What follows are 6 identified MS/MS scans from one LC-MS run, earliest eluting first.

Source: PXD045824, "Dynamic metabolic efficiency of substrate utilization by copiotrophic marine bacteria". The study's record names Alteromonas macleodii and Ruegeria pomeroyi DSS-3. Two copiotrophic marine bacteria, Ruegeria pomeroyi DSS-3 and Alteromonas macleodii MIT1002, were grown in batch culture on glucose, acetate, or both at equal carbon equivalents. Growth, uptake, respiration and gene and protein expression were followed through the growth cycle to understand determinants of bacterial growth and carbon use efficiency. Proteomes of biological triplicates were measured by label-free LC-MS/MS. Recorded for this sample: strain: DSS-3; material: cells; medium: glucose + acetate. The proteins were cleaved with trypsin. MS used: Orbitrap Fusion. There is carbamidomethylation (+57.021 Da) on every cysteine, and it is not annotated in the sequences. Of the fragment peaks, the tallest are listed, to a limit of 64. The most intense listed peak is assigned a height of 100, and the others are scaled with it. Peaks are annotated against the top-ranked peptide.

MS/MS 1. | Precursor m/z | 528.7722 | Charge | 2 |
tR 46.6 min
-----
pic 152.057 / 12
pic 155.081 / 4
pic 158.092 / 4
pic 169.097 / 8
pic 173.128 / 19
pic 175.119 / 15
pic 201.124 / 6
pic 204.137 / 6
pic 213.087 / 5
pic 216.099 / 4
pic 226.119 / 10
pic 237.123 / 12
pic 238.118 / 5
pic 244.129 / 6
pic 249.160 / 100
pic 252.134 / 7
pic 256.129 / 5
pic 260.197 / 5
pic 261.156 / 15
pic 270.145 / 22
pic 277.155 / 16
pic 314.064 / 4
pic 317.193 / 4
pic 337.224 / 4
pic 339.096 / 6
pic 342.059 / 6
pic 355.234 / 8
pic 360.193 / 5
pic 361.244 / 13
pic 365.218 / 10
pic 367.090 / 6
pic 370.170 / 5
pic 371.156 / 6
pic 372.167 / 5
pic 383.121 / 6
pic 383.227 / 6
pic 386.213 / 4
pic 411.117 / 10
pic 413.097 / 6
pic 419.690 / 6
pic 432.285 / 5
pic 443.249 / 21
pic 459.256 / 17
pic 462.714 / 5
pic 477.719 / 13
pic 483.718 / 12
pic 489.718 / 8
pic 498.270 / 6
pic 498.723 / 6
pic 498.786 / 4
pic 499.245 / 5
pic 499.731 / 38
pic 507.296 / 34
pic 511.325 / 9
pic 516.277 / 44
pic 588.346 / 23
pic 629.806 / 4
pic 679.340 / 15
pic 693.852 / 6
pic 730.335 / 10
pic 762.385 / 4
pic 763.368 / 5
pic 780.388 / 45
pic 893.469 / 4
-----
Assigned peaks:
ion	m/z
y2 +NK	261.16
y4 +PT	459.26
y5 +G	516.28
y6 +Y	679.34
y7 +T	780.39
y8 +I	893.47
b2 +YI	277.16
y2-NH3	244.13
y5-H2O	498.27
y7-H2O	762.39
y7-NH3	763.37
b3-H2O	360.19
a2	249.16
int(GPT-H2O)	238.12
int(GPT)	256.13
int(GPTN)	370.17
Possible peptides: {"YITYGPTNK": "firm"}
Modifications: none
Elemental formula: C49H73N11O15
Share of listed intensity explained: 40%
Backbone bonds with an ion: 6 of 8
Protein's organism: Ruegeria pomeroyi

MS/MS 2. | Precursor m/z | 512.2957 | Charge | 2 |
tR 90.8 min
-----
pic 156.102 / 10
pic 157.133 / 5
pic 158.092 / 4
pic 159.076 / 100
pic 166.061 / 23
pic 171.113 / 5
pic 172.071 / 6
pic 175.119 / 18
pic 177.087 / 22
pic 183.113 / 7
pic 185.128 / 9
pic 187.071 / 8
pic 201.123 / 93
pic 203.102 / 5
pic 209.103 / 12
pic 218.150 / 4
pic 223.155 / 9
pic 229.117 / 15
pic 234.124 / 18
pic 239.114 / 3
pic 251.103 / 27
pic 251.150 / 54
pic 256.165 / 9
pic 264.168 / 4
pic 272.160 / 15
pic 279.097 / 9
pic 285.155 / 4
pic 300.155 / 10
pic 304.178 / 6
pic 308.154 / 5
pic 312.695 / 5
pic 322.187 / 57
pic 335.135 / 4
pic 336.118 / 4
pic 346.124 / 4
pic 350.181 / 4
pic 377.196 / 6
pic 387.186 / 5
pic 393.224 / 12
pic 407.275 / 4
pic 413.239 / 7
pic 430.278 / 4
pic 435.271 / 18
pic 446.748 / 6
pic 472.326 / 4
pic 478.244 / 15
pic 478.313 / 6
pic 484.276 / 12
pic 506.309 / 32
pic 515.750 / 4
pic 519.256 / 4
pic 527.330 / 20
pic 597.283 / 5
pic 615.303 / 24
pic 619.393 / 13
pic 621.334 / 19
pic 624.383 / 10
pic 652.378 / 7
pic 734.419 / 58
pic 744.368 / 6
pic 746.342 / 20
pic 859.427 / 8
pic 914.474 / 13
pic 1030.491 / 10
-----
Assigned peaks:
ion	m/z
y2 +GT	177.09
b2 +IH	251.15
b3 +A	322.19
b4 +L	435.27
b5 +A	506.31
b6 +L	619.39
b7 +D	734.42
y2-H2O	159.08
y3-H2O	272.16
y4-H2O	387.19
y9-H2O^2	446.75
b3-H2O	304.18
a2	223.16
a4	407.28
a5	478.31
int(AL-CO)	157.13
int(AL)	185.13
int(LD-CO)	201.12
int(HA)	209.10
int(LD)	229.12
int(ALA)	256.17
int(ALD)	300.16
int(HALA)	393.22
int(LALD)	413.24
Possible peptides: {"IHALALDIGT": "firm"}
Modifications: none
Elemental formula: C46H78N12O14
Share of listed intensity explained: 61%
Backbone bonds with an ion: 7 of 9
Protein's organism: Ruegeria pomeroyi
Further peaks fit a co-eluting peptide: GLIRPDFDPPALAR, charge 3, m/z 513.29; its peaks: b2 171.11, y1 175.12, y4 430.28, y5 527.33, y6 624.38, b6 652.38, b8 914.47

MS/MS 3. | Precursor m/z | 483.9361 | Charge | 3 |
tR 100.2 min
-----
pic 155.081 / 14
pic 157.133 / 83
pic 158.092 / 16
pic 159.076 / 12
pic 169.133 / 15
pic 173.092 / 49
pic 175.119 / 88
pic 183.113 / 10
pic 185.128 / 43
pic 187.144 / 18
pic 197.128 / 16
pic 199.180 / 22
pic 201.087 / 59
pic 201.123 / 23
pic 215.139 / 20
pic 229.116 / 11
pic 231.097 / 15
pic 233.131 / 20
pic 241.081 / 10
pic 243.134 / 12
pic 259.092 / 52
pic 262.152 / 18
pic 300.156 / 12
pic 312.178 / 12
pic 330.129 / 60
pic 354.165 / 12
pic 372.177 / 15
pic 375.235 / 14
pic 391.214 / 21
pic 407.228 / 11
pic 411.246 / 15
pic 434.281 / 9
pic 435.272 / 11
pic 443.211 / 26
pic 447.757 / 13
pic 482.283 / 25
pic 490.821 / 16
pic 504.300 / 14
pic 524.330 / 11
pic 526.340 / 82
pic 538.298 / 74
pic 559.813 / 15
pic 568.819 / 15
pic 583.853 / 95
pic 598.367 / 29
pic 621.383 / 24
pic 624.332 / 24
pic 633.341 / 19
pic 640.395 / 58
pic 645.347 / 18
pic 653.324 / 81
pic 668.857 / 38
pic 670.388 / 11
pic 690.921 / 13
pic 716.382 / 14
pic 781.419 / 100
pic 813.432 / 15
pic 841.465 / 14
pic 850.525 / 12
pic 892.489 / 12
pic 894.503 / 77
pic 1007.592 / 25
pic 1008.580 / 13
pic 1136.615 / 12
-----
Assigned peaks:
ion	m/z
y1 +R	175.12
y2 +S	262.15
y3 +L	375.24
y4 +Y	538.30
y5 +D	653.32
y6 +K	781.42
y6^2	391.21
y7 +I	894.50
y7^2	447.76
y8 +I	1007.59
y8^2	504.30
y9^2 +E	568.82
y10^2 +E	633.34
y11^2 +A	668.86
b2 +LA	185.13
b4 +EE	443.21
y1-NH3	158.09
y9-H2O^2	559.81
y10-H2O^2	624.33
a2	157.13
int(AE-CO)	173.09
int(LS-H2O)	183.11
int(AE)	201.09
int(LS)	201.12
int(EI-CO)	215.14
int(EE-CO)	231.10
int(EE-H2O)	241.08
int(EI)	243.13
int(EE)	259.09
int(AEE)	330.13
int(EEI-H2O)	354.17
int(EEI)	372.18
Possible peptides: {"LAEEIIKDYLSR": "firm"}
Modifications: none
Elemental formula: C65H108N16O21
Share of listed intensity explained: 63%
Backbone bonds with an ion: 11 of 11
Protein's organism: Ruegeria pomeroyi

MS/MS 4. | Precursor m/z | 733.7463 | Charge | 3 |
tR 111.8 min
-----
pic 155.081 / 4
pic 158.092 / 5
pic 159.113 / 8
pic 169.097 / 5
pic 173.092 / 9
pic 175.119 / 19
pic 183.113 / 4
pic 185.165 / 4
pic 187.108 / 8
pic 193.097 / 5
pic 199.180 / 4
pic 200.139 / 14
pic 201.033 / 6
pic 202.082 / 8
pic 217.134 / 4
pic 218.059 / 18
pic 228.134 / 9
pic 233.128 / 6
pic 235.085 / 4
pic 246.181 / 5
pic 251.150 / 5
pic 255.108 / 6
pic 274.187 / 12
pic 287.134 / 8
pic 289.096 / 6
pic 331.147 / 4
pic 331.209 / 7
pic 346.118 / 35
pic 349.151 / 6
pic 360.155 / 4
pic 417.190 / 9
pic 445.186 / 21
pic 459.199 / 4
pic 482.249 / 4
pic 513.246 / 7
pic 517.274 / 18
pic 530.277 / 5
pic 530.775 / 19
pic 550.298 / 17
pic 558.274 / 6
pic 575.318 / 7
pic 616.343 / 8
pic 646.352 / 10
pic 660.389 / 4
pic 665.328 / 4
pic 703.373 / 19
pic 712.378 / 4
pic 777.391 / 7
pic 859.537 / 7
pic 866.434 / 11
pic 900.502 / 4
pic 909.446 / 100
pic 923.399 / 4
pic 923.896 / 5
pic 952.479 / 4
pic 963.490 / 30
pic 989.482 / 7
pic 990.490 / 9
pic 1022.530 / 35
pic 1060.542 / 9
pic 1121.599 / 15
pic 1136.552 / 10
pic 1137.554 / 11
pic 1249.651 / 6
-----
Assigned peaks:
ion	m/z
y2 +VK	246.18
y6	660.39
y8 +AK	859.54
y16^2	900.50
b2 +TA	173.09
b3 +N	287.13
b2-H2O	155.08
Possible peptides: {"TANIDDKLQDLIAKSDVIVK": "good"}
Modifications: none
Elemental formula: C96H167N25O33
Share of listed intensity explained: 6%
Backbone bonds with an ion: 6 of 19
Protein's organism: Ruegeria pomeroyi
Further peaks fit a co-eluting peptide: SNFLLHYNFPPYSVGEVGR, charge 3, m/z 732.70; its peaks: y1 175.12, b2 202.08, y3 331.21, b3 349.15, y5 517.27, b5 575.32, y6 616.34, y7 703.37, b6 712.38, y8 866.43, y9 963.49, b8 989.48, y10 1060.54, b9 1136.55

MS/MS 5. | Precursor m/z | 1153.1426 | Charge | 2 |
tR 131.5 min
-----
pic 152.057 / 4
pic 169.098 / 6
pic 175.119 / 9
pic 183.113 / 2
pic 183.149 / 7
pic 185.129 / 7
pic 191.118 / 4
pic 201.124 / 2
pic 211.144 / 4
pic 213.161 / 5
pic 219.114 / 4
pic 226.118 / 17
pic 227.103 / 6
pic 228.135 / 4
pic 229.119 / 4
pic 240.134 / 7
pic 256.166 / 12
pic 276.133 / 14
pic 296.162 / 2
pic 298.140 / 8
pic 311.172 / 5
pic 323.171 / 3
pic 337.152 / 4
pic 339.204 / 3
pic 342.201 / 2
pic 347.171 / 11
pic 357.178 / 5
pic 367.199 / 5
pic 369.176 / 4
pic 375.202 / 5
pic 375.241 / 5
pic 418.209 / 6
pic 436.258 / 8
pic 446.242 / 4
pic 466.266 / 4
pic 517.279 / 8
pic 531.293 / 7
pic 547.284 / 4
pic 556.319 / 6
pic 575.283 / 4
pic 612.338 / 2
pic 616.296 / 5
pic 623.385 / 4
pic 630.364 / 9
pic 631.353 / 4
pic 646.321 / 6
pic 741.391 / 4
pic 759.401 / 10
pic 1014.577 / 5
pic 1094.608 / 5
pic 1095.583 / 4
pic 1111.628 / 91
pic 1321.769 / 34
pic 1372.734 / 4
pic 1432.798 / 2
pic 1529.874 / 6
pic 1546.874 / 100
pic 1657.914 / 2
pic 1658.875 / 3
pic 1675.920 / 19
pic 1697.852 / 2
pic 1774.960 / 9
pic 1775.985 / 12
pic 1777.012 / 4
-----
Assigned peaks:
ion	m/z
y1 +R	175.12
y9	1014.58
y10 +P	1111.63
y10^2	556.32
y12 +PI	1321.77
y14 +PQ	1546.87
y15 +E	1675.92
b2 +LA	185.13
b3 +A	256.17
b5 +FQ	531.29
b6 +V	630.36
b7 +E	759.40
y10-NH3	1094.61
y13-NH3	1432.80
y15-H2O	1657.91
b7-H2O	741.39
int(SL-H2O)	183.11
int(PI-CO)	183.15
int(AF-CO)	191.12
int(SL)	201.12
int(PI)	211.14
int(AF)	219.11
int(PQ)	226.12
int(EP)	227.10
int(QV)	228.14
int(VE)	229.12
int(FQ)	276.13
int(PQP)	323.17
int(QPI)	339.20
int(AFQ)	347.17
int(QVE)	357.18
int(FQV)	375.20
int(AAFQ)	418.21
int(PQPI)	436.26
int(AFQV)	446.24
Possible peptides: {"LAAFQVEPQPIPPGSLMQLIR": "good"}
Modifications: none
Elemental formula: C106H173N27O28S
Share of listed intensity explained: 75%
Backbone bonds with an ion: 9 of 20
Protein's organism: Ruegeria pomeroyi

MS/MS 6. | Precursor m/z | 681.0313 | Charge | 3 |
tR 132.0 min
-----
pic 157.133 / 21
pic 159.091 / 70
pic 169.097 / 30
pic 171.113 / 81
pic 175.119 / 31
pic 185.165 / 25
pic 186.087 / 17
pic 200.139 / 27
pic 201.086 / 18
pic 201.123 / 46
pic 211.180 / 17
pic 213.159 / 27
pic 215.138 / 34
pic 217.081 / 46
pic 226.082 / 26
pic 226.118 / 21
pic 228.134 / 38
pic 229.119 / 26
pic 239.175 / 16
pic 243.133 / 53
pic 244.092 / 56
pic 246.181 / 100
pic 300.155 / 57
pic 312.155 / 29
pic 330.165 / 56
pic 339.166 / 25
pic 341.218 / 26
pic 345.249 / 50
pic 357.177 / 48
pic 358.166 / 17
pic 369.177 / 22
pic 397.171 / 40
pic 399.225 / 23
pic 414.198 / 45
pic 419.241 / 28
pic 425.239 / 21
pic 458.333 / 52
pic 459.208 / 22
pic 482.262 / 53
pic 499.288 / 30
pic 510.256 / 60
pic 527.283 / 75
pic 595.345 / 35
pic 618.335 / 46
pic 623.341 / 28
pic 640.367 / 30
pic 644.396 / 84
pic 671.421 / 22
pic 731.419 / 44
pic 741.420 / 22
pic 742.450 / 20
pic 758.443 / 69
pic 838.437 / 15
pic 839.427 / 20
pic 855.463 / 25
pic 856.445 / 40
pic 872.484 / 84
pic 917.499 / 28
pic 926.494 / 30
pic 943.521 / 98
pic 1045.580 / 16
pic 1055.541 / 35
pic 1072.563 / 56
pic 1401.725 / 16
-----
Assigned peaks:
ion	m/z
y2 +VK	246.18
y3 +V	345.25
y4 +L	458.33
y6 +GE	644.40
y7 +N	758.44
y8 +N	872.48
y9 +A	943.52
y10 +E	1072.56
y13 +TDL	1401.73
b2 +GL	171.11
b3 +E	300.16
b4 +N	414.20
b5 +L	527.28
b6 +I	640.37
b7 +T	741.42
b8 +D	856.45
y8-NH3	855.46
y9-NH3	926.49
y10-NH3	1055.54
b4-NH3	397.17
b5-NH3	510.26
b6-NH3	623.34
b8-H2O	838.44
a5	499.29
int(LV-CO)	185.17
int(AN)	186.09
int(NL-CO)	200.14
int(EA)	201.09
int(DL-CO)	201.12
int(LV)	213.16
int(IT)	215.14
int(TD)	217.08
int(EN-H2O)	226.08
int(NL)	228.13
int(DL)	229.12
int(LE)	243.13
int(EN)	244.09
int(ITD-H2O)	312.16
int(ITD)	330.17
int(LEN-H2O)	339.17
int(NLI)	341.22
int(LEN)	357.18
int(GELV)	399.23
int(TDLE)	459.21
Possible peptides: {"GLENLITDLEANNGELVVK": "firm"}
Modifications: none
Elemental formula: C88H149N23O32
Share of listed intensity explained: 77%
Backbone bonds with an ion: 15 of 18
Protein's organism: Ruegeria pomeroyi